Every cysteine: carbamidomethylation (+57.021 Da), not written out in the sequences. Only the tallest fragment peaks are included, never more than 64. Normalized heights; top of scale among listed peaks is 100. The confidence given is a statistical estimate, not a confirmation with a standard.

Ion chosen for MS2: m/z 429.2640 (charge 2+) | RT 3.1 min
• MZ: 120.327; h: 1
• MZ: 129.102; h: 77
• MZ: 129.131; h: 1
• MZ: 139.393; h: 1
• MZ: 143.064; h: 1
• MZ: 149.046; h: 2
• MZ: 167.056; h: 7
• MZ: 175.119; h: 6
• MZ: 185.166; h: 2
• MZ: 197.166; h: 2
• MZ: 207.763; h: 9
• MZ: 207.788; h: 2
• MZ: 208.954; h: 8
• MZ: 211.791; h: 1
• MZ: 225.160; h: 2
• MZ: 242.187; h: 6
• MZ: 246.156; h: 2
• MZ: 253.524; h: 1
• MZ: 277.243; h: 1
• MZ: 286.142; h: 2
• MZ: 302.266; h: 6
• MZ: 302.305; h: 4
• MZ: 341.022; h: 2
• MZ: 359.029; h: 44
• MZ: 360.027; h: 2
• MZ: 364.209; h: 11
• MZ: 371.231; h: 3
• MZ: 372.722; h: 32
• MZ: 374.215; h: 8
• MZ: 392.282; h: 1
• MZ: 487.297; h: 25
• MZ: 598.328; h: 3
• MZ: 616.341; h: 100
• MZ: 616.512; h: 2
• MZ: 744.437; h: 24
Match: IKELQAR (tentative); alternatively LKELQAR (tentative)
The I/L forms fit the peaks equally well.
Precursor neutral mass: 856.513 Da
What each peak is, assuming the first: 175.119 (y_1), 246.156 (y_2), 374.215 (y_3), 487.297 (y_4), 616.341 (y_5), 744.437 (y_6), 372.722 (y_6^2), 242.187 (b_2), 371.231 (b_3), 598.328 (y_5-H2O), 364.209 (y_6-NH3^2), 225.160 (b_2-NH3)

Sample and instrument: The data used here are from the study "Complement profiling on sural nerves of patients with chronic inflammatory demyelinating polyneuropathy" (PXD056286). Biological source: Homo sapiens. Sample conditions: material: sural nerve. Proteins were proteolysed with trypsin. Tandem mass spectra were obtained on Q Exactive HF by means of HCD fragmentation.